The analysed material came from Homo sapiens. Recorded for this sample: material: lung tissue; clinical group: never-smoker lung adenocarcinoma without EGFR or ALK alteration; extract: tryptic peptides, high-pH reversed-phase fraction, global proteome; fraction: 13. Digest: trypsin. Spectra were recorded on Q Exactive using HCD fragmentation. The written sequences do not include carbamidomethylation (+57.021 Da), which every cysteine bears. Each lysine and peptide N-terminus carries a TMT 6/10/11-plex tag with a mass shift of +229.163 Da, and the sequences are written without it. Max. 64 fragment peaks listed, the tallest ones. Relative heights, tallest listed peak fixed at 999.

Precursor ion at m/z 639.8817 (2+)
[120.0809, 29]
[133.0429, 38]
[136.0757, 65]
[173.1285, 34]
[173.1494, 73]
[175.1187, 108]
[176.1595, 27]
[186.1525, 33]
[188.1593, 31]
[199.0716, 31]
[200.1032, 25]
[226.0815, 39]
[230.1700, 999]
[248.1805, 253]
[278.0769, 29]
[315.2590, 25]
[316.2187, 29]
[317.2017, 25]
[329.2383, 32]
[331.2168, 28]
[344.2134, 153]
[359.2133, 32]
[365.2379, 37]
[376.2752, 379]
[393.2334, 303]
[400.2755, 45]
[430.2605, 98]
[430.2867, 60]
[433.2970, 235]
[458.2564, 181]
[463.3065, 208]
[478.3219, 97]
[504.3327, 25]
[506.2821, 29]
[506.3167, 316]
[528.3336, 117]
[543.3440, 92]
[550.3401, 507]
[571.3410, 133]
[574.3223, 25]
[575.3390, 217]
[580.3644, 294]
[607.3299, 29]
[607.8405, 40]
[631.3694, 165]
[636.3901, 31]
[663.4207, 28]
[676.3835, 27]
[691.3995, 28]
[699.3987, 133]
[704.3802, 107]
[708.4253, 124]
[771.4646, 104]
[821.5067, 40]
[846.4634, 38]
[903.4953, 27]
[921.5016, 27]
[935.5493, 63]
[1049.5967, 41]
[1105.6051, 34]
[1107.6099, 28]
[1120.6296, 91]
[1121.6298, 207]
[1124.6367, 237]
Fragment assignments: 120.0809 immonium F; 230.1700 intact tag; 316.2187 a1; 344.2134 b1; 376.2752 y1; 430.2605 a2; 433.2970 y2; 458.2564 b2; 543.3440 a3; 571.3410 b3; 580.3644 y3; 631.3694 prec-NH3 2+; 691.3995 y4-NH3; 699.3987 b4; 708.4253 y4; 821.5067 y5; 846.4634 b5; 903.4953 b6; 935.5493 y6
Candidate: NNLQFGK (confidence 0.99)
Monoisotopic mass: 1277.7498 Da; Mass error: -0.7 ppm; Share of listed intensity explained: 45%; Cleavages seen: 6 of 6; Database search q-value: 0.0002